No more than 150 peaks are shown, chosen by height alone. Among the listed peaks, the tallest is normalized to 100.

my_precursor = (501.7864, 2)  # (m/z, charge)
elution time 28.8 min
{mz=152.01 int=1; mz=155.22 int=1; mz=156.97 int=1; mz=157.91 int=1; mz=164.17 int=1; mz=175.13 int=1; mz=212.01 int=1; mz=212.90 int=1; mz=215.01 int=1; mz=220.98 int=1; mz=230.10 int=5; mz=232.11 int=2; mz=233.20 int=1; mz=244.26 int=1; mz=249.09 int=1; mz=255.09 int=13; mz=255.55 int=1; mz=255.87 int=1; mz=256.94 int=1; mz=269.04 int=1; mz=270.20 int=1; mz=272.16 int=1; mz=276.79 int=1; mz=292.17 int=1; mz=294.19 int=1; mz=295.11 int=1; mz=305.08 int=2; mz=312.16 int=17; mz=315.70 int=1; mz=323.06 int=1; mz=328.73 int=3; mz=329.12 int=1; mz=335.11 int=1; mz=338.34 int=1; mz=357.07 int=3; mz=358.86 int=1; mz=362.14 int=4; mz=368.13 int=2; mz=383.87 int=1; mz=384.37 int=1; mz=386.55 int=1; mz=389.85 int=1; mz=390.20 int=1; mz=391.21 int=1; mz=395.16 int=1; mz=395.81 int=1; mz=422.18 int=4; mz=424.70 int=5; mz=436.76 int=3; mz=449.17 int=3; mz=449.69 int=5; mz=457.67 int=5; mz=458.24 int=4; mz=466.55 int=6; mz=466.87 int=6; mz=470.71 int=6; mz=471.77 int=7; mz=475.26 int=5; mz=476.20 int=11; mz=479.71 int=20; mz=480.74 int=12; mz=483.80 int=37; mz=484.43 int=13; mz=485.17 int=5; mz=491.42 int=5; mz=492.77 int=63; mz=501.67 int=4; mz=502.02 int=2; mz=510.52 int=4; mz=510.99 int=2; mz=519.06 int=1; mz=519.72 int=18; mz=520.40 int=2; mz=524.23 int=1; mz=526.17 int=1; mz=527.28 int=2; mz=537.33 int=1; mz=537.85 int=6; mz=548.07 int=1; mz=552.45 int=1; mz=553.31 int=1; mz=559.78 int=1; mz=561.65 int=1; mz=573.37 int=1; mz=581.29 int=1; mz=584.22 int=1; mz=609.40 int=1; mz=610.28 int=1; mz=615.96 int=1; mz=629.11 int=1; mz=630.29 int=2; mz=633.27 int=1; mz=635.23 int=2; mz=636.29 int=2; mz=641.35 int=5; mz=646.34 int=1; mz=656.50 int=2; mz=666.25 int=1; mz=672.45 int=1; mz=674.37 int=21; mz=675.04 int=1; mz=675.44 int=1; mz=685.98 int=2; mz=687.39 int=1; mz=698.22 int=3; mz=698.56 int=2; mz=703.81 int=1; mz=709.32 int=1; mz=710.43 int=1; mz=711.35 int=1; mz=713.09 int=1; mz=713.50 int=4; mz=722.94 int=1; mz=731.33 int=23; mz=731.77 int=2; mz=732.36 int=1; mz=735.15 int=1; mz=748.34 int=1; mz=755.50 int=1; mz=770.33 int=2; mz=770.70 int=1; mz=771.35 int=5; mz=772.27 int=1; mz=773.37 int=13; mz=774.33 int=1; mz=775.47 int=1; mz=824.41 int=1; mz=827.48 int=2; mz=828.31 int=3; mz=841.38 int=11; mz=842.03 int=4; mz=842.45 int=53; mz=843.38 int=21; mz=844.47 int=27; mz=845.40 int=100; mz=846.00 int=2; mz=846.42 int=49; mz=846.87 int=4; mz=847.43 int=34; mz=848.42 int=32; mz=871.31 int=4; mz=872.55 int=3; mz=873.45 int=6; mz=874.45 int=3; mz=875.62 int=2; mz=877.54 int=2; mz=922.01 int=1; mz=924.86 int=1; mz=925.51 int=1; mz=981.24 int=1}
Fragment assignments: y5 = 527.28, y7 +GG = 641.35, b1 +(+304.21)-G = 362.14, b3 +GG = 476.20, b5 +PT = 674.37, b6 +G = 731.33, b7 +P = 828.31, b3-H2O = 458.24, y2-NH3 or y5-H2O++ = 255.09, y3-NH3 or y7-H2O++ = 312.16, precursor-H2O++ = 492.77
Plausible peptides:
1. (+304.21)-GGGPTGPR: near certain
Modified residues: a TMTpro tag on the N-terminus
Formula: C36[13C]7H72N12[15N]2O13
Monoisotopic mass: 1001.5579 Da
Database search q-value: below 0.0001
From protein: UPF0182 protein KY5_5326 (KY5_5326, A0A291QFT9)
Protein positions: 9-16
Organism: Streptomyces formicae
Measured neutral mass: 1001.558 Da

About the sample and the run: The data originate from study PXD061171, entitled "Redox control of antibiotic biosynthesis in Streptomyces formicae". The origin of the sample is Streptomyces formicae. Sample details: material: whole-cell biomass; medium: SFM agar; time: 5 days growth. The digest was prepared with trypsin. Fragmentation was carried out by CID, with Orbitrap Eclipse as the instrument. Expect fragment mass errors of up to 0.5 m/z.